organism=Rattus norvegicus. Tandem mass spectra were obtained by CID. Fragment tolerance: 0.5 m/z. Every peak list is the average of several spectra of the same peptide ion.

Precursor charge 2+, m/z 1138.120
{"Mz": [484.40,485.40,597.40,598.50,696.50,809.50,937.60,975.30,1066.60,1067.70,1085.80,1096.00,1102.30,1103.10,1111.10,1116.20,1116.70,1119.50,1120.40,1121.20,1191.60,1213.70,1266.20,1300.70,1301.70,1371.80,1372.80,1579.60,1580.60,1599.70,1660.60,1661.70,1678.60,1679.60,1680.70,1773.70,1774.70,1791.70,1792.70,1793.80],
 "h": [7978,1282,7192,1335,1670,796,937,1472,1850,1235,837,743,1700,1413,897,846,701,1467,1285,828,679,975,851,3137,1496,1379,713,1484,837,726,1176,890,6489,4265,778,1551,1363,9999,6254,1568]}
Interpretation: VGQYEVDLASFEQLVLPVLR (confidence 99%)
Monoisotopic mass: 2274.2260 Da | Cleavages seen: 10 of 19 | Order not fixed by the main ion series: V1-V6, D7-L8, P17-R20
Peak labels: 484.40: y4, 597.40: y5, 696.50: y6, 809.50: y7, 937.60: y8, 1066.60: y9, 1213.70: y10, 1300.70: y11, 1371.80: y12, 1599.70: y14, 975.30: b9, 1579.60: b14, 1678.60: b15, 1791.70: b16, 1191.60: b11-18, 1660.60: b15-18, 1773.70: b16-18, 485.40: y4+i, 598.50: y5+i, 1067.70: y9+i, 1301.70: y11+i, 1372.80: y12+i, 1580.60: b14+i, 1679.60: b15+i, 1774.70: b16-18+i, 1792.70: b16+i